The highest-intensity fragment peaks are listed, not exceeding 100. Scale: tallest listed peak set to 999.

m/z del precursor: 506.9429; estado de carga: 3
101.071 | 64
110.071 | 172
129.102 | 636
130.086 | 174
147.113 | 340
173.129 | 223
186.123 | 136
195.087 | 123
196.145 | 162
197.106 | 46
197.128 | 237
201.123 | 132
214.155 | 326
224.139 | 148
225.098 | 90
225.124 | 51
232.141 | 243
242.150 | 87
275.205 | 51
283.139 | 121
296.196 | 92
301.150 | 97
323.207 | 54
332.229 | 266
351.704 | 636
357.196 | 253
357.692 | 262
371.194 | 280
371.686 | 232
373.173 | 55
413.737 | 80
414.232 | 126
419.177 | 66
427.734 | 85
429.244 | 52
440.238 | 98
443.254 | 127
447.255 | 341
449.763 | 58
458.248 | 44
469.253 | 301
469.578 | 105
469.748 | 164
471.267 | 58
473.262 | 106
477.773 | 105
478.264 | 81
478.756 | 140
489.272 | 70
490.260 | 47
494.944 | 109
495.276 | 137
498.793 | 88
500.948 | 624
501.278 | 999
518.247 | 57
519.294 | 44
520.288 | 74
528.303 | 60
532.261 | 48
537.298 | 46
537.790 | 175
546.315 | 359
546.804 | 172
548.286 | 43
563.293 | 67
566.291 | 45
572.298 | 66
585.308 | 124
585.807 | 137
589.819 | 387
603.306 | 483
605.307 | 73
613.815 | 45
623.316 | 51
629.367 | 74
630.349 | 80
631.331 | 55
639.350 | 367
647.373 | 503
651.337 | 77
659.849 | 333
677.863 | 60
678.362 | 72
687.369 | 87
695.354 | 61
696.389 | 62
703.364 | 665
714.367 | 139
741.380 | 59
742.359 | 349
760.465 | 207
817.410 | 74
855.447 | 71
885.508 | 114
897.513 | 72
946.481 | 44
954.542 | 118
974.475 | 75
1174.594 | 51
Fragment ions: y2 +GR (232.141) | y6^2 (351.704) | y9^2 +EKD (537.790) | y10^2 +M (603.306) | y11^2 +I (659.849) | y11^3 (440.238) | y12^2 +S (703.364) | b2 +IS (201.123) | b7 (817.410) | b8^2 +K (473.262) | y11-NH3^2 (651.337) | b3-H2O (296.196) | a2 (173.129)
Top candidate: ISIMEKDKRADGR
Assignment confidence: 0.99
Other contenders: none
Chemical formula: C62H111N21O21S; Monoisotopic mass: 1517.7984 Da; Explained intensity: 20%; Bond coverage: 7 of 12; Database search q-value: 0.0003; Organism: Akkermansia muciniphila; Measured neutral mass: 1517.807 Da

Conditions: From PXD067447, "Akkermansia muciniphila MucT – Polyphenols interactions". The origin of the sample is Akkermansia muciniphila ATCC BAA-835. The sample: strain: MucT (ATCC BAA-835); material: cells; medium: basal medium; treatment: vehicle control; time: 21 h. Proteins were proteolysed with trypsin. MS instrument: Orbitrap Exploris 480 | fragmentation: HCD.